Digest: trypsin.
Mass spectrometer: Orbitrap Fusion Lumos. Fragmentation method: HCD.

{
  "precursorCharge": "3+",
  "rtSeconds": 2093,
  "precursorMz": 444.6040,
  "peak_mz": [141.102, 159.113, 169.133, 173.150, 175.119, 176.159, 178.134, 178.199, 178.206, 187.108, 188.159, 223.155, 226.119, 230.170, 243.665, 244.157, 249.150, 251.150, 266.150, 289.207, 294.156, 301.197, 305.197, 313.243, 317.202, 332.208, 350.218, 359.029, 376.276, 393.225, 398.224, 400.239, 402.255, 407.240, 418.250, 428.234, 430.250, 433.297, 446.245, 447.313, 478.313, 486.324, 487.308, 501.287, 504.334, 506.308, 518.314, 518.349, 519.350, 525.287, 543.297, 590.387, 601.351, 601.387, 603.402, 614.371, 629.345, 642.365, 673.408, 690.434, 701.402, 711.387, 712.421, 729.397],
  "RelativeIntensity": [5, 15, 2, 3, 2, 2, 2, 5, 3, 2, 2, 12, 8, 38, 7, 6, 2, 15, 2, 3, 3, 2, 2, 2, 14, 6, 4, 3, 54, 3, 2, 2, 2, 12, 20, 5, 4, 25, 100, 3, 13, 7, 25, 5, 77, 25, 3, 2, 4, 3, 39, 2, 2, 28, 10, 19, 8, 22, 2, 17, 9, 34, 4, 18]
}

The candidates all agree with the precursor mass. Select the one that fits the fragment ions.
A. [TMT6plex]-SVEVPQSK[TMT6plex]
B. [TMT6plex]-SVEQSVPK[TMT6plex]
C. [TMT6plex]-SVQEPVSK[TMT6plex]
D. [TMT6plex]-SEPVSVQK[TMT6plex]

Answer: D, [TMT6plex]-SEPVSVQK[TMT6plex]. Series b and y, matched ions: 2 for A, 2 for B, 2 for C and 9 for D.

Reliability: 99%
Peak assignments: y(1) = 376.276, y(2) = 504.334, y(3) = 603.402, y(4) = 690.434, b(1) = 317.202, b(2) = 446.245, b(3) = 543.297, b(4) = 642.365, b(5) = 729.397, y(2)-18 = 486.324, y(2)-17 = 487.308, y(2)-17^2 = 244.157, y(4)-17 = 673.408, b(2)-18 = 428.234, b(3)-18 = 525.287, b(5)-18 = 711.387, a(1) = 289.207, a(2) = 418.250, a(4) = 614.371, a(5) = 701.402, internal VS-28 = 159.113, internal VS = 187.108, whole tag = 230.170